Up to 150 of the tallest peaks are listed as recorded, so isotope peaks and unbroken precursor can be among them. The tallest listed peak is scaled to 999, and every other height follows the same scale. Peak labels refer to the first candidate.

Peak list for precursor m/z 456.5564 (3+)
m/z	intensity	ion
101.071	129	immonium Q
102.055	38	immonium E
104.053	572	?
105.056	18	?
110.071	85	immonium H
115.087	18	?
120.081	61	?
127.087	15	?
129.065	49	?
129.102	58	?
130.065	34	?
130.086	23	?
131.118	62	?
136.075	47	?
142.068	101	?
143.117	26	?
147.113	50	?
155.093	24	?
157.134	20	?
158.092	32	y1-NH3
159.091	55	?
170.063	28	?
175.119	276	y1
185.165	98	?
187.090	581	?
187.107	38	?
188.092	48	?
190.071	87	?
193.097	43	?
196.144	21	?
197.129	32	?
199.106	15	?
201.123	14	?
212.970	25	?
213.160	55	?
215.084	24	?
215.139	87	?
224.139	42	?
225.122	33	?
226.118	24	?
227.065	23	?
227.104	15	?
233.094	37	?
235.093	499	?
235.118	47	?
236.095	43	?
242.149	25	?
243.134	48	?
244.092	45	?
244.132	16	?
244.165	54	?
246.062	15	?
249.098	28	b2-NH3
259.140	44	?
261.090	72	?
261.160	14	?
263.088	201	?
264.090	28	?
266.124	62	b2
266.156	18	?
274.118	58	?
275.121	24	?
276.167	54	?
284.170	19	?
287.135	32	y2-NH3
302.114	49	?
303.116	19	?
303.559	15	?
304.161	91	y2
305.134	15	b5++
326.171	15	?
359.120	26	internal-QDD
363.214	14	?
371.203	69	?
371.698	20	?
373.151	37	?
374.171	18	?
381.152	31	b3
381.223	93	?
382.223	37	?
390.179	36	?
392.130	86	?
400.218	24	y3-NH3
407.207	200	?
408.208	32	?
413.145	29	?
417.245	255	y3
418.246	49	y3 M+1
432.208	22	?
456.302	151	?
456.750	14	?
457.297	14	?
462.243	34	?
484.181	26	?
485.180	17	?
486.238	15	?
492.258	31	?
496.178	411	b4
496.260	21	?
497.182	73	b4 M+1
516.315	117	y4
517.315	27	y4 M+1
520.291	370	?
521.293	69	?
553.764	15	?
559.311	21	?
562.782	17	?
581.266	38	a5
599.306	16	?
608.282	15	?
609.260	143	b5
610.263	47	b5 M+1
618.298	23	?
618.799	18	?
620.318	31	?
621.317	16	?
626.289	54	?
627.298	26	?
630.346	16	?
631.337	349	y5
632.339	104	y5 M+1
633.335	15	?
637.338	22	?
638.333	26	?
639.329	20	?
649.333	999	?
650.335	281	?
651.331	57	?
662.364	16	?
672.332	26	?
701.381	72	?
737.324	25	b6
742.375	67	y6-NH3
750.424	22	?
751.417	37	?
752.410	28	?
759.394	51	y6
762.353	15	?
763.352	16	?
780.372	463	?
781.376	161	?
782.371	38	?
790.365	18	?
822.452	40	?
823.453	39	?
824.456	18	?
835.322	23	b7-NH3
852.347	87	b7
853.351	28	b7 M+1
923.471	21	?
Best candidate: HQDDLQDVIER
How sure: firm
Modified residues: none
Precursor error: -0.2 ppm
Matched intensity: 25%
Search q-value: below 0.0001
Species: Bos taurus
Further peaks fit a co-eluting peptide: MMEIMTR, charge 2, m/z 456.21; its peaks: b2 263.088, y2 276.167, b3 392.130, y3 407.207, y4 520.291, y5 649.333, y6 780.372

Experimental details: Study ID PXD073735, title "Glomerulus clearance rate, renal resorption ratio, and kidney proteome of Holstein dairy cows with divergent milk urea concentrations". Taxonomy: Bos taurus. Conditions of this sample: strain: German Holstein; material: kidney cortex and medulla; medium: total mixed ration, 15% crude protein. Proteins were proteolysed with trypsin. Measured on Q Exactive HF.